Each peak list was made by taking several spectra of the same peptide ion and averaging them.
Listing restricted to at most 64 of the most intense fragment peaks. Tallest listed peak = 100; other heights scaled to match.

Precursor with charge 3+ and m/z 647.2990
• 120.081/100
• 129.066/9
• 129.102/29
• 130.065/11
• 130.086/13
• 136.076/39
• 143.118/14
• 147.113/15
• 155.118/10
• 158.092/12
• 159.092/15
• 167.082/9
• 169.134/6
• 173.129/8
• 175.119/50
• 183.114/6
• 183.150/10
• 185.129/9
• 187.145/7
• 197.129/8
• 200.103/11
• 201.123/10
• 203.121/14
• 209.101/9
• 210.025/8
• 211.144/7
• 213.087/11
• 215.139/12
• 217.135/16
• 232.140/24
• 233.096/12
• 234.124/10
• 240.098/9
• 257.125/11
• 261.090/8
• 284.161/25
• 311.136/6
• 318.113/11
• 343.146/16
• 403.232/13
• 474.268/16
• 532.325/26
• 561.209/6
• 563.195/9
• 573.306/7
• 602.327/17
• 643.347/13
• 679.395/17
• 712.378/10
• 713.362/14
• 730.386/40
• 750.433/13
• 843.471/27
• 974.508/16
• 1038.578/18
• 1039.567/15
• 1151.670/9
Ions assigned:
* 175.119 = y1
* 403.232 = y3
* 474.268 = y4
* 602.327 = y5
* 730.386 = y6
* 843.471 = y7
* 974.508 = y8
* 261.090 = b2
* 318.113 = b3
* 563.195 = b5
* 158.092 = y1-NH3
* 712.378 = y6-H2O
* 713.362 = y6-NH3
* 233.096 = a2
* 120.081 = immonium F
Likeliest peptide: MEGMNFQQMIQQAVER (confidence 0.99)
Formula: C80H130N24O26S3 | Monoisotopic mass: 1938.8750 Da | Source protein: Protein AsmA (asmA, P28249) | Location: 461-476 | Taxon: Escherichia coli

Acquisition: The material is from Escherichia coli. How were the ions fragmented? By HCD.